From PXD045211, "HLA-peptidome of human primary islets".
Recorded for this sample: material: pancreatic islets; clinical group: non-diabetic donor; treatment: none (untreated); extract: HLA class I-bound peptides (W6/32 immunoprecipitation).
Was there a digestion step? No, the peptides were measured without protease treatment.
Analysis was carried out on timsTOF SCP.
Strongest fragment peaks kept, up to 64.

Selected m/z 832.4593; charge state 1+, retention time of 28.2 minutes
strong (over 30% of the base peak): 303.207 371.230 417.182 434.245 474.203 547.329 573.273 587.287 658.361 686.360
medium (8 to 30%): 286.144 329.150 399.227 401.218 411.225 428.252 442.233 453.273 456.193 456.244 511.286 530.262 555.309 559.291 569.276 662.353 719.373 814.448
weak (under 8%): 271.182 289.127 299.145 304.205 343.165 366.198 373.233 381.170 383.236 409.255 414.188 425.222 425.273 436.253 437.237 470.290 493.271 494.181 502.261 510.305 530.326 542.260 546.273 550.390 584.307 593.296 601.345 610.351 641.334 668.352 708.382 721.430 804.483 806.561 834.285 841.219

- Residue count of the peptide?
  Residue count: 8.

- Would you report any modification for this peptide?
  Nope.

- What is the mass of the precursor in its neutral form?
  831.452 Da, found by subtracting 1.00728 from the m/z and multiplying the difference by 1.

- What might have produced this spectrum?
  LGDIMGVK, probability 0.99

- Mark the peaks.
  286.144 -> b3+, 303.207 -> y3+, 304.205 -> y3+ M+1, 371.230 -> a4+, 399.227 -> b4+, 401.218 -> internal IMGV, 417.182 -> internal GDIM, 434.245 -> y4+, 530.262 -> b5+, 547.329 -> y5+, 559.291 -> a6+, 569.276 -> b6-H2O+, 587.287 -> b6+, 658.361 -> a7+, 662.353 -> y6+, 668.352 -> b7-H2O+, 686.360 -> b7+, 719.373 -> y7+, 814.448 -> parent-H2O+

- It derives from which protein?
  Pre-mRNA-splicing factor ATP-dependent RNA helicase PRP16 (DHX38, Q92620), residues 475 to 482.

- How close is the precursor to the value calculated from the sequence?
  The mass error is -0.5 ppm, as the calculated m/z is 832.4597.